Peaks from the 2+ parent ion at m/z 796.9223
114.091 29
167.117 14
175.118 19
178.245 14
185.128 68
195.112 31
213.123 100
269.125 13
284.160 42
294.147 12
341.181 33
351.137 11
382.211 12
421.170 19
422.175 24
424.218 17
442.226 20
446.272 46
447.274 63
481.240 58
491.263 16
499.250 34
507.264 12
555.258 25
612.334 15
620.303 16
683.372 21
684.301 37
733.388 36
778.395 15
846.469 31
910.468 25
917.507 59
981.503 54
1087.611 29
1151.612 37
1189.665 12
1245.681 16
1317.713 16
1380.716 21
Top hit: (+42.01)-VAAGTGIALLENFM(+15.99)K
How sure: fairly high, 90%
Alternatives: none in contention
Mods: acetylation on the N-terminus and oxidation on M14
Formula: C71H117N17O22S
Explained intensity: 75%
Cleavages seen: 10 of 14
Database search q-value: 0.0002
Measured neutral mass: 1591.830 Da
Assignments: a1 (114.09); a2 (185.13); b2-18 (195.11); b2 (213.12); b3 (284.16); y2 (294.15); b4 (341.18); b5-18 (424.22); b5 (442.23); b6-18 (481.24); y4-64 (491.26); b6 (499.25); y4 (555.26); b7 (612.33); y5-64 (620.30); b8 (683.37); y5 (684.30); y6-64 (733.39); y7-64 (846.47); y7 (910.47); y8-64 (917.51); y8 (981.50); y10-64 (1087.61); y10 (1151.61); y12-64 (1245.68); y13 (1380.72)

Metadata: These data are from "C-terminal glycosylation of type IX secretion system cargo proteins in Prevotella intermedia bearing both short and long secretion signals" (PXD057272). Sample source (organism): Prevotella intermedia ATCC 25611 = DSM 20706. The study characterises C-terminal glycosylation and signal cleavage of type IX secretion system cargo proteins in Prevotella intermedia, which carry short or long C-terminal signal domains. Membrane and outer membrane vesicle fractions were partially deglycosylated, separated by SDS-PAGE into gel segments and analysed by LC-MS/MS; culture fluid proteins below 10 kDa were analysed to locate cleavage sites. Sample details: strain: ATCC 25611; medium: brain-heart infusion and tryptic soy broth with hemin, vitamin K and cysteine; time: 24 h growth. Protease used: trypsin. The mass spectrometer was Orbitrap Fusion Lumos.